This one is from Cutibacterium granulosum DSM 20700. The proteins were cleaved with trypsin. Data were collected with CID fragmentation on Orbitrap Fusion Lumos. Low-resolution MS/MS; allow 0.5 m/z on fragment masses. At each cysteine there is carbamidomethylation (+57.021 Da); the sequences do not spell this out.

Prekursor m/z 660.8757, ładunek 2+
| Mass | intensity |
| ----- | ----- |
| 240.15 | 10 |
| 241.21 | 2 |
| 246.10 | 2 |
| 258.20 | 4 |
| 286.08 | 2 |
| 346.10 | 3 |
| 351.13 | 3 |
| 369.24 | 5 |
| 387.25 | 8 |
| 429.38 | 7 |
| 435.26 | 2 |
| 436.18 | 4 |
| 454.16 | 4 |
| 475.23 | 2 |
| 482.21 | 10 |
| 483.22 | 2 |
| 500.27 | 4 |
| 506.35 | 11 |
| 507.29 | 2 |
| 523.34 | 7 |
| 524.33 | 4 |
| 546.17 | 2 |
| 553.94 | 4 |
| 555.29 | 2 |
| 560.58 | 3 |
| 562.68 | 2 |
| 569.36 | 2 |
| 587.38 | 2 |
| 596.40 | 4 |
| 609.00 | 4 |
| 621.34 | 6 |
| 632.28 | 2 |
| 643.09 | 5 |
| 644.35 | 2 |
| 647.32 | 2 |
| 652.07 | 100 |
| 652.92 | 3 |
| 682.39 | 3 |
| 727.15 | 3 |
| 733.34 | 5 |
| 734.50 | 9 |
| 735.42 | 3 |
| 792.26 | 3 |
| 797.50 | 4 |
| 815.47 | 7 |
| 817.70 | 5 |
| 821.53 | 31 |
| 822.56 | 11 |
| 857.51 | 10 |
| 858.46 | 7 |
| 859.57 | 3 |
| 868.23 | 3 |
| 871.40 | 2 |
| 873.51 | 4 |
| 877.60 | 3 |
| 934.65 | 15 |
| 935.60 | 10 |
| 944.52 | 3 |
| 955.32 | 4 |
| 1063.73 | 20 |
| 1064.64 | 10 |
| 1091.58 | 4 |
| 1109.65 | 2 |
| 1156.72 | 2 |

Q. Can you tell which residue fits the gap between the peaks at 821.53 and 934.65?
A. The distance between the peaks is 113.12, which fits the residue mass of leucine or isoleucine (L/I), 113.08.

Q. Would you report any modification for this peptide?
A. None to report.

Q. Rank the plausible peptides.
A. EKEISLDFLVK
Est. probability: 99%

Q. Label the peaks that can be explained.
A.
| m/z | ion |
|---|---|
| 652.07 | precursor-H2O++ |
| 821.53 | y7 |
| 1063.73 | y9 |
| 934.65 | y8 |
| 822.56 | y7 isotope |
| 506.35 | y4 |
| 1064.64 | y9 isotope |
| 935.60 | y8 isotope |
| 482.21 | b4-H2O or b8++ |
| 240.15 | b2-H2O |
| 734.50 | y6 |
| 387.25 | b3 |
| 815.47 | b7 |
| 621.34 | y5 |
| 369.24 | b3-H2O |
| 500.27 | b4 |
| 596.40 | y10++ |
| 258.20 | b2 |
| 797.50 | b7-H2O |
| 944.52 | b8-H2O |
| 682.39 | b6-H2O |
| 735.42 | y6 isotope |
| 569.36 | b5-H2O |
| 246.10 | y2 |
| 507.29 | y4 isotope |
| 1156.72 | b10-H2O |
| 587.38 | b5 |

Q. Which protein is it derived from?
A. Transcription termination/antitermination protein NusA (nusA, U1F928), residues 14 to 24.

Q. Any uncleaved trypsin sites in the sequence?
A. Cleavage did not occur after K2; the total is 1.

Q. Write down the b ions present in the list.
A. b2, b3, b4, b5 and b7.